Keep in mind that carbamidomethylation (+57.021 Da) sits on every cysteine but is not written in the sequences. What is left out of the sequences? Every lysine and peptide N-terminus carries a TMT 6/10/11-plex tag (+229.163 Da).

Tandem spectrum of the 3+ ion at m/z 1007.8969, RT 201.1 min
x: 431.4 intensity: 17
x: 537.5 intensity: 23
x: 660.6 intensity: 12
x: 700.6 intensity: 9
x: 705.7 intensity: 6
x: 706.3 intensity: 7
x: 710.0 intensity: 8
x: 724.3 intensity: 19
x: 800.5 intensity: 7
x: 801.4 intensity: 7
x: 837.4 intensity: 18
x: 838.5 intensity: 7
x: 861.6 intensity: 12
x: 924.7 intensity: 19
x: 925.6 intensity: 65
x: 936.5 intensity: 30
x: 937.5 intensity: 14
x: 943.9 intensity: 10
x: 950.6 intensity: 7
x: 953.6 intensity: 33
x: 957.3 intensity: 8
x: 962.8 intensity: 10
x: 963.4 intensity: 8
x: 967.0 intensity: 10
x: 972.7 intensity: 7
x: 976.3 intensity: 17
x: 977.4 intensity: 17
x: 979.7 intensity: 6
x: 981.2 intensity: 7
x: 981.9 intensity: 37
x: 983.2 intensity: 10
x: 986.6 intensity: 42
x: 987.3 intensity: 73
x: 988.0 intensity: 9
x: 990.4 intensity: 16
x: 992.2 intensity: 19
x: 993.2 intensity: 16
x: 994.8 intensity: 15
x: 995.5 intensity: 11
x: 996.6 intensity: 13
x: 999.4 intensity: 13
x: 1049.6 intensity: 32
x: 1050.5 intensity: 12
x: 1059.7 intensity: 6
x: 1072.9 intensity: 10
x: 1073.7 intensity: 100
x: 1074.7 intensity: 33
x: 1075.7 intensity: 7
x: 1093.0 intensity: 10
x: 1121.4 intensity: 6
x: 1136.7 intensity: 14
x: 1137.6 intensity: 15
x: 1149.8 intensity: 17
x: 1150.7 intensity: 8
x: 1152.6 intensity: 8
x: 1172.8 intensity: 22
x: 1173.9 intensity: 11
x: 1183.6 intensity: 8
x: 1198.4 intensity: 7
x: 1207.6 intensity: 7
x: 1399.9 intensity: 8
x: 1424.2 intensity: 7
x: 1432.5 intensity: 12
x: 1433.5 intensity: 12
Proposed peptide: ESYDIVISNCVINLVPDKQK
Reliability: 99%
Modifications: only the fixed ones
Elemental formula: C126[13C]12H228N29[15N]3O40S
Monoisotopic mass: 3020.6825 Da
Error: -4.5 ppm
Backbone bonds with an ion: 9 of 19
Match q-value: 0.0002
Protein: Arsenite methyltransferase (As3mt, Q8VHT6)
Residues: 147-166
Taxon: Rattus norvegicus
Neutral mass: 3020.669 Da
Peak assignments:
x: 431.4 intensity: 17 assignment: y3++
x: 537.5 intensity: 23 assignment: y5++
x: 660.6 intensity: 12 assignment: unassigned
x: 700.6 intensity: 9 assignment: y8++
x: 705.7 intensity: 6 assignment: unassigned
x: 706.3 intensity: 7 assignment: unassigned
x: 710.0 intensity: 8 assignment: unassigned
x: 724.3 intensity: 19 assignment: b4
x: 800.5 intensity: 7 assignment: unassigned
x: 801.4 intensity: 7 assignment: unassigned
x: 837.4 intensity: 18 assignment: b5
x: 838.5 intensity: 7 assignment: b5 isotope
x: 861.6 intensity: 12 assignment: y3
x: 924.7 intensity: 19 assignment: unassigned
x: 925.6 intensity: 65 assignment: b14++
x: 936.5 intensity: 30 assignment: b6
x: 937.5 intensity: 14 assignment: b6 isotope
x: 943.9 intensity: 10 assignment: y12++
x: 950.6 intensity: 7 assignment: unassigned
x: 953.6 intensity: 33 assignment: unassigned
x: 957.3 intensity: 8 assignment: unassigned
x: 962.8 intensity: 10 assignment: unassigned
x: 963.4 intensity: 8 assignment: unassigned
x: 967.0 intensity: 10 assignment: unassigned
x: 972.7 intensity: 7 assignment: unassigned
x: 976.3 intensity: 17 assignment: unassigned
x: 977.4 intensity: 17 assignment: unassigned
x: 979.7 intensity: 6 assignment: unassigned
x: 981.2 intensity: 7 assignment: unassigned
x: 981.9 intensity: 37 assignment: unassigned
x: 983.2 intensity: 10 assignment: unassigned
x: 986.6 intensity: 42 assignment: unassigned
x: 987.3 intensity: 73 assignment: y13++
x: 988.0 intensity: 9 assignment: unassigned
x: 990.4 intensity: 16 assignment: unassigned
x: 992.2 intensity: 19 assignment: unassigned
x: 993.2 intensity: 16 assignment: unassigned
x: 994.8 intensity: 15 assignment: unassigned
x: 995.5 intensity: 11 assignment: unassigned
x: 996.6 intensity: 13 assignment: unassigned
x: 999.4 intensity: 13 assignment: unassigned
x: 1049.6 intensity: 32 assignment: b7
x: 1050.5 intensity: 12 assignment: b7 isotope
x: 1059.7 intensity: 6 assignment: unassigned
x: 1072.9 intensity: 10 assignment: unassigned
x: 1073.7 intensity: 100 assignment: y5
x: 1074.7 intensity: 33 assignment: y5 isotope
x: 1075.7 intensity: 7 assignment: unassigned
x: 1093.0 intensity: 10 assignment: y15++
x: 1121.4 intensity: 6 assignment: unassigned
x: 1136.7 intensity: 14 assignment: b8
x: 1137.6 intensity: 15 assignment: unassigned
x: 1149.8 intensity: 17 assignment: y16++
x: 1150.7 intensity: 8 assignment: unassigned
x: 1152.6 intensity: 8 assignment: unassigned
x: 1172.8 intensity: 22 assignment: y6
x: 1173.9 intensity: 11 assignment: y6 isotope
x: 1183.6 intensity: 8 assignment: unassigned
x: 1198.4 intensity: 7 assignment: y17-H2O++
x: 1207.6 intensity: 7 assignment: unassigned
x: 1399.9 intensity: 8 assignment: y8
x: 1424.2 intensity: 7 assignment: unassigned
x: 1432.5 intensity: 12 assignment: unassigned
x: 1433.5 intensity: 12 assignment: unassigned

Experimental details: Sample species: Rattus norvegicus. Experimental condition: strain: Han Wistar (RjHan:WI); time: 12 weeks on diet; diet: CDAA and CSAA animals mixed in one TMT plex. Digestion protease: trypsin. Fragment spectra were generated by CID and measured on Orbitrap Fusion Lumos. Expect fragment mass errors of up to 0.5 m/z.